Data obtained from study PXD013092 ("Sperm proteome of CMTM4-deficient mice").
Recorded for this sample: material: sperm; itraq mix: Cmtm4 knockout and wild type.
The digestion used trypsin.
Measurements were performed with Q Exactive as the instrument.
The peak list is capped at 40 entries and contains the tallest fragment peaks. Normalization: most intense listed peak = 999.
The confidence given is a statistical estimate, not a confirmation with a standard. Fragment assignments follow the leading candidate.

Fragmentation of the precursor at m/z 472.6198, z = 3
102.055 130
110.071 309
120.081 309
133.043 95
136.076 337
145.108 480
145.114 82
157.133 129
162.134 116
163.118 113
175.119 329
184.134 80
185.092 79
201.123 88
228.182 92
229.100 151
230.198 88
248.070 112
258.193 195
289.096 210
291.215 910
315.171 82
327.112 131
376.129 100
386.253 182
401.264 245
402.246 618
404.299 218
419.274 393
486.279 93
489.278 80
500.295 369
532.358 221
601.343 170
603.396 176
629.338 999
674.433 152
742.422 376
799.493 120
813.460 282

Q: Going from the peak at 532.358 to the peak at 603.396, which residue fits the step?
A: The spacing of 71.038 matches alanine (A), whose residue mass is 71.037.

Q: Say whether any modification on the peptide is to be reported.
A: Yes, the peptide bears an iTRAQ 4-plex tag on the N-terminus and an iTRAQ 4-plex tag on K10.

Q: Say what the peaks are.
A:
imm(E) 102.055
cleaved tag 145.108
a(1) 230.198
b(1) 258.193
y(1) 291.215
b(2) 386.253
y(2)-H2O 401.264
y(2)-NH3 402.246
y(2) 419.274
b(3) 500.295
y(3) 532.358
a(4) 601.343
y(4) 603.396
b(4) 629.338
y(5) 674.433
b(5) 742.422
b(6) 813.460

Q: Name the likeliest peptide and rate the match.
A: (itraq4)-IQNELAAIQK(itraq4)
Estimated confidence: very high, 99%

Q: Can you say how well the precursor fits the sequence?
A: Using the theoretical m/z of 472.6202, one obtains an error of -0.8 ppm.

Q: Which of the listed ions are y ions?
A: y1, y2, y3, y4 and y5.